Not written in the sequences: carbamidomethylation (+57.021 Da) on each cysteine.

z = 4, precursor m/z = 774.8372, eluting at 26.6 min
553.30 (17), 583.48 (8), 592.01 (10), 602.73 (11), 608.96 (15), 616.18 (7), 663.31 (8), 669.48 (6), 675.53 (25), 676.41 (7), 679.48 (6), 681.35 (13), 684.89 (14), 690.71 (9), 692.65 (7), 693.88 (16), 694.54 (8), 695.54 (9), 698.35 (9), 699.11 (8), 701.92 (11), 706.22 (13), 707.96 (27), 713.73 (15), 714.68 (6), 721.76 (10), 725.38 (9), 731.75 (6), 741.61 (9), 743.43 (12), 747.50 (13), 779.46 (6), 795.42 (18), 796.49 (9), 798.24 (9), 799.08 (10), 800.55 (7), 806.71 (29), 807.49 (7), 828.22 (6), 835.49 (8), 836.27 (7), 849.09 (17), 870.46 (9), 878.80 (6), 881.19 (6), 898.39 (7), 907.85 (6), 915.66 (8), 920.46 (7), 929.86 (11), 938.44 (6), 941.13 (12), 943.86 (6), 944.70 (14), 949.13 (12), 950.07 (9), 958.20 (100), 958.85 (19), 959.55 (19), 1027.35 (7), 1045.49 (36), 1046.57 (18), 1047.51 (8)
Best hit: CDNCRRPGAELGPEGSTGHSYNQYSQR
Posterior probability: 99%
PTMs: only the fixed ones
Formula: C124H190N44O46S2
Monoisotopic mass: 3095.3322 Da
Precursor mass error: -4.0 ppm
Matched intensity: 35%
Order not fixed by the main ion series: C1-R5, R6-E10, L11-G12, P13-G15, S16-G18, S20-Y21, Y24-R27
Explained peaks: 553.30 -> y4 | 681.35 -> y5 | 795.42 -> y6 | 1045.49 -> y8 | 706.22 -> b5 | 608.96 -> b10 2+ | 693.88 -> b12 2+ | 835.49 -> b15 2+ | 958.20 -> b18 2+ | 663.31 -> y5-H2O | 941.13 -> y17 2+ or y25 3+ | 796.49 -> y6 13C | 1046.57 -> y8 13C

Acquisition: Organism(s): Sus scrofa domesticus. SDS protein extraction, SDS-PAGE (4-20%) cut into 20 bands, in-gel digestion, C18 zip-tip cleanup; nanoLC (PepMap C18 50 cm, 90 min gradient) on LTQ Orbitrap Velos, positive DDA top-20 CID. Sample conditions: strain: Pietrain; material: ejaculated spermatozoa; health: mature fertile; fraction: gel band 3; extract: SDS extraction, SDS-PAGE in-gel tryptic digest. Proteolysis: trypsin. Spectra from LTQ Orbitrap Velos, fragmentation method CID. Fragment tolerance: 0.5 m/z.